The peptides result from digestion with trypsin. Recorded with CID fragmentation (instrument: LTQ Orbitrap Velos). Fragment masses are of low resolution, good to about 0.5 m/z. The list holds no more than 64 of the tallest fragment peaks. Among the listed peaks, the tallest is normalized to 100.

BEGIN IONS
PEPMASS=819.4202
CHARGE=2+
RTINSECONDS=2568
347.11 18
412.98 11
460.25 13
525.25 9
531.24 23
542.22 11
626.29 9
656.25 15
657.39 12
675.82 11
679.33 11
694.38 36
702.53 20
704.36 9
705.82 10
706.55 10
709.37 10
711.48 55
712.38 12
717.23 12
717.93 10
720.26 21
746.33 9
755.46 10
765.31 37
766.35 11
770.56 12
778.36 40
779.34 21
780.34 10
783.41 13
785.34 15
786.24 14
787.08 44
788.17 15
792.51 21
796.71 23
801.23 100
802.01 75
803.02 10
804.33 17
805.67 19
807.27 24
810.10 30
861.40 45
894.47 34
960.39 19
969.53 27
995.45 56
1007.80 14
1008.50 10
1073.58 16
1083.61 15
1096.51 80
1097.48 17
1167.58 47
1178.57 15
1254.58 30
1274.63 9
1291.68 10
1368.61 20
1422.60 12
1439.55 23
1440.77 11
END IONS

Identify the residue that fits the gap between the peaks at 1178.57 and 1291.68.
Between the peaks lies a gap of 113.11, matching leucine or isoleucine (L/I), for which the residue mass is 113.08.

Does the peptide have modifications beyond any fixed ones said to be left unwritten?
None to report.

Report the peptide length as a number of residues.
Residues: 16.

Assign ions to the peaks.
m/z 347.11: y3+ +AEK
m/z 460.25: y4+ +L
m/z 531.24: y5+ +A
m/z 694.38: y6+ +Y
m/z 765.31: y7+ +A
m/z 894.47: y8+ +E
m/z 995.45: y9+ +T
m/z 1096.51: y10+ +T
m/z 1167.58: y11+ +A
m/z 1254.58: y12+ +S
m/z 1368.61: y13+ +N
m/z 1439.55: y14+ +A
m/z 542.22: b6+
m/z 1178.57: b12+
m/z 1291.68: b13+ +L
m/z 1422.60: y14-NH3+
m/z 711.48: y14-H2O++
m/z 525.25: b6-NH3+
m/z 626.29: b7-NH3+
m/z 1274.63: b13-NH3+
m/z 810.10: parent-H2O++
m/z 766.35: y7+ isotope
m/z 1097.48: y10+ isotope

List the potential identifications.
#1 VVANSATTEAYALAEK [0.99]

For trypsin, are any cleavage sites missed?
The peptide contains none.

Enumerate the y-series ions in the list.
y3, y4, y5, y6, y7, y8, y9, y10, y11, y12, y13 and y14.

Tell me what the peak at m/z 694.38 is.
That's y6+ at m/z 694.38, in other words the last 6 residues (YALAEK), charge 1+.

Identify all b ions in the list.
b6, b12 and b13.